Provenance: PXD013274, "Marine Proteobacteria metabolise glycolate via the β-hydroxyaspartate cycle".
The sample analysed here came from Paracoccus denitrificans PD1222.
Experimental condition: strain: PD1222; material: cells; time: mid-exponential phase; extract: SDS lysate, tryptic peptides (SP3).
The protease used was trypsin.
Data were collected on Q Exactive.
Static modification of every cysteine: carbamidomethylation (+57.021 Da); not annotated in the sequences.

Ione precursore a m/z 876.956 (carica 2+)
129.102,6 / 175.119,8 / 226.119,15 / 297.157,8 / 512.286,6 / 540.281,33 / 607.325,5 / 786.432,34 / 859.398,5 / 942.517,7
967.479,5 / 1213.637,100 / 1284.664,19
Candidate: DKGPAAPSSGVPGMVNLR
Confidence in the match: strong, 90%
Lower-ranked matches: none in contention
Modifications: none
Chemical formula: C74H125N23O24S
Intensity explained: 96%
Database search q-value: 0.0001
From protein: CBS domain containing protein (Pden_3694, A1B8B7)
Precursor neutral mass: 1751.897 Da
Order taken from the database: D1-A5, P7-S9, G10-V11, P12-L17
Annotated peaks: [(175.119, "y1 +R"), (786.432, "y7"), (942.517, "y9 +GV"), (1213.637, "y12 +PSS"), (607.325, "y12^2"), (1284.664, "y13 +A"), (540.281, "b6"), (967.479, "b11"), (226.119, "b2-H2O"), (512.286, "a6"), (297.157, "internal-GPAA")]